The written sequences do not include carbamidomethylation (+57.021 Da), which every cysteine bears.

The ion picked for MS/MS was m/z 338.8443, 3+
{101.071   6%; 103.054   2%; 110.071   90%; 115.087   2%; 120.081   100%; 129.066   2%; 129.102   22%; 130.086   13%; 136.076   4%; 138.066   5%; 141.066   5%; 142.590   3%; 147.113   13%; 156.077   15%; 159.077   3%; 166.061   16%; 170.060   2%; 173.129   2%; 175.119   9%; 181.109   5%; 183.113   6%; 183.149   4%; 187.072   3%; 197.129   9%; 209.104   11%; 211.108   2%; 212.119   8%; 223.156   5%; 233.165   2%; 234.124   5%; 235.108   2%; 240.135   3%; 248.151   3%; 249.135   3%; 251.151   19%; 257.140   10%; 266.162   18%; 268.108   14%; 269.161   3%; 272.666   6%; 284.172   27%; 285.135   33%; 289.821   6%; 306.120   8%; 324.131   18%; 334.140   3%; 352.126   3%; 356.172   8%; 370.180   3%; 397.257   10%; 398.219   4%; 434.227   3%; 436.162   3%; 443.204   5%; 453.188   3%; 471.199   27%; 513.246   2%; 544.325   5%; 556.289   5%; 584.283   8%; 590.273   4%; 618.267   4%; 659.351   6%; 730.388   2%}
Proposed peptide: FHADFLHK (near certain, 99%)
Modified residues: none | Molecular formula: C49H67N13O11 | Calculated mass: 1013.5083 Da | Precursor error: +2.7 ppm | Backbone bonds with an ion: 7 of 7 | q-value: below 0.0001 | Protein: Biphenyl hydrolase like (Bphl, G3IEG5) | Protein positions: 250-257
Fragment ions:
{101.071   6% "n/a"; 103.054   2% "n/a"; 110.071   90% "H immonium"; 115.087   2% "n/a"; 120.081   100% "F immonium"; 129.066   2% "n/a"; 129.102   22% "y1-H2O"; 130.086   13% "y1-NH3"; 136.076   4% "n/a"; 138.066   5% "n/a"; 141.066   5% "n/a"; 142.590   3% "y2^2+"; 147.113   13% "y1"; 156.077   15% "n/a"; 159.077   3% "internal-AD-CO"; 166.061   16% "n/a"; 170.060   2% "n/a"; 173.129   2% "n/a"; 175.119   9% "n/a"; 181.109   5% "internal-HA-CO"; 183.113   6% "n/a"; 183.149   4% "n/a"; 187.072   3% "internal-AD"; 197.129   9% "n/a"; 209.104   11% "internal-HA"; 211.108   2% "n/a"; 212.119   8% "n/a"; 223.156   5% "internal-LH-CO"; 233.165   2% "n/a"; 234.124   5% "n/a"; 235.108   2% "n/a"; 240.135   3% "n/a"; 248.151   3% "n/a"; 249.135   3% "n/a"; 251.151   19% "internal-LH"; 257.140   10% "a2"; 266.162   18% "y2-H2O"; 268.108   14% "n/a"; 269.161   3% "n/a"; 272.666   6% "y4^2+"; 284.172   27% "y2"; 285.135   33% "b2"; 289.821   6% "y7^3+"; 306.120   8% "n/a"; 324.131   18% "internal-HAD"; 334.140   3% "internal-ADF"; 352.126   3% "n/a"; 356.172   8% "b3"; 370.180   3% "n/a"; 397.257   10% "y3"; 398.219   4% "internal-FLH"; 434.227   3% "y7^2+"; 436.162   3% "n/a"; 443.204   5% "a4"; 453.188   3% "b4-H2O"; 471.199   27% "b4"; 513.246   2% "internal-DFLH"; 544.325   5% "y4"; 556.289   5% "n/a"; 584.283   8% "n/a"; 590.273   4% "a5"; 618.267   4% "b5"; 659.351   6% "y5"; 730.388   2% "y6"}

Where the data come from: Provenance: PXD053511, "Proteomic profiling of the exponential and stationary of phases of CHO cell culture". In terms of species, the sample is from Cricetulus griseus. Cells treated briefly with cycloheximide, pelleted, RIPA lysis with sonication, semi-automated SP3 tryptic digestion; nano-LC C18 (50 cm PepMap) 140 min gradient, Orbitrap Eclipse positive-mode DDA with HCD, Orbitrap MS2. Digestion protease: trypsin. Fragmentation by HCD; spectra measured on Orbitrap Eclipse.